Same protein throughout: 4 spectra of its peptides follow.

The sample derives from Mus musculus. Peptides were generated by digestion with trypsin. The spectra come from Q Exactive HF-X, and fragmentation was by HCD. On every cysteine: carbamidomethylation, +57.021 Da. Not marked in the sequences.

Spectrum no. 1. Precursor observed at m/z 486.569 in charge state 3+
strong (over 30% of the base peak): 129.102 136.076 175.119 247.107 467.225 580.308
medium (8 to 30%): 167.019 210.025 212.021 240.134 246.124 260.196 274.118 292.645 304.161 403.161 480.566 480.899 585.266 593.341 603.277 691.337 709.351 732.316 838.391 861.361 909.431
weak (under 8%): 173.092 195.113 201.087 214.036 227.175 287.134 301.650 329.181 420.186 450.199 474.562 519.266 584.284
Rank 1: QYEKAEELYER
Assignment confidence: 99%
Assigned peaks: imm. Y = 136.076; int(AE-28) = 173.092; y1 = 175.119; int(AE) = 201.087; b2-18 = 274.118; y2-17 = 287.134; b5-18^2 = 301.650; y2 = 304.161; int(EKA) = 329.181; b3-18 = 403.161; y3-17 = 450.199; y3 = 467.225; prec-18^3 = 480.566; prec-18^3+i = 480.899; y8^2 = 519.266; y4 = 580.308; b5-17 = 603.277; y5-18 = 691.337; y5 = 709.351; b6-17 = 732.316; y6 = 838.391; b7-17 = 861.361; y7 = 909.431

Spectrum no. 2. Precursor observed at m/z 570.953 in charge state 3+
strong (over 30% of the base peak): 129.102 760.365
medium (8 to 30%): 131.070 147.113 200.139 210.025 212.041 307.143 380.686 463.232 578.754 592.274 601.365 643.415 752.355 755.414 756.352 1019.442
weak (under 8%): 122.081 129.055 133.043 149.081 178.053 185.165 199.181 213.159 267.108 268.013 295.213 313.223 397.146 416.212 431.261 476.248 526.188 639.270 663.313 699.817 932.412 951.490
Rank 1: AKIIEHSGDPAEGVCK
Assignment confidence: 99%
Assigned peaks: y1-18 = 129.102; imm. C(cam) = 133.043; y1 = 147.113; b2 = 200.139; int(EH) = 267.108; b3-18 = 295.213; y2 = 307.143; b3 = 313.223; y7^2 = 380.686; int(HSGD) = 397.146; y4 = 463.232; b9^2 = 476.248; y11^2 = 578.754; y5 = 592.274; y6 = 663.313; y13^2 = 699.817; y7 = 760.365; y9 = 932.412; b9 = 951.490; y10 = 1019.442

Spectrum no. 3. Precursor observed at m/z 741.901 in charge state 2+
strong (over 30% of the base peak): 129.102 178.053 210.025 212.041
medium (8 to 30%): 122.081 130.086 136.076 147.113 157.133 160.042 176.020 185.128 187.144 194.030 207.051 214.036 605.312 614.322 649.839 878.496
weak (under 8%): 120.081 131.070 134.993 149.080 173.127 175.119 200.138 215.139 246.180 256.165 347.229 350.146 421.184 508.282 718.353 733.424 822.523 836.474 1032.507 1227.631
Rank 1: ALAPDHPSLAYTVK
Assignment confidence: 99%
Assigned peaks: y1-18 = 129.102; y1-17 = 130.086; imm. Y = 136.076; y1 = 147.113; a2 = 157.133; b2 = 185.128; y2 = 246.180; b3 = 256.165; y3 = 347.229; int(PDH) = 350.146; int(APDH) = 421.184; y9^2 = 508.282; y11^2 = 614.322; y12^2 = 649.839; y8 = 878.496; y11 = 1227.631

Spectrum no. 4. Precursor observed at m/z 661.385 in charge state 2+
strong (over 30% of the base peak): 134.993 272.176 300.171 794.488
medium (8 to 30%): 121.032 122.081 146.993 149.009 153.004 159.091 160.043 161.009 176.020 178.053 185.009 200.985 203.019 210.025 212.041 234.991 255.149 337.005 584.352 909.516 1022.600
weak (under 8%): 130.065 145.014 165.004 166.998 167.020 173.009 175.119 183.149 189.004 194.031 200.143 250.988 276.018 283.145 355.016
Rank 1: WLIDPLPVNVR
Assignment confidence: 99%
Assigned peaks: imm. W = 159.091; y1 = 175.119; a2 = 272.176; b2 = 300.171; y5 = 584.352; y7 = 794.488; y8 = 909.516; y9 = 1022.600

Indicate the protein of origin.
Nephrocystin-3 (Nphp3, Q7TNH6).

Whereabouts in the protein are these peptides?
AKIIEHSGDPAEGVCK (420-435), WLIDPLPVNVR (633-643), QYEKAEELYER (1145-1155), ALAPDHPSLAYTVK (1163-1176).

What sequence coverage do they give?
They cover 4% of the protein, 52 of its 1325 residues.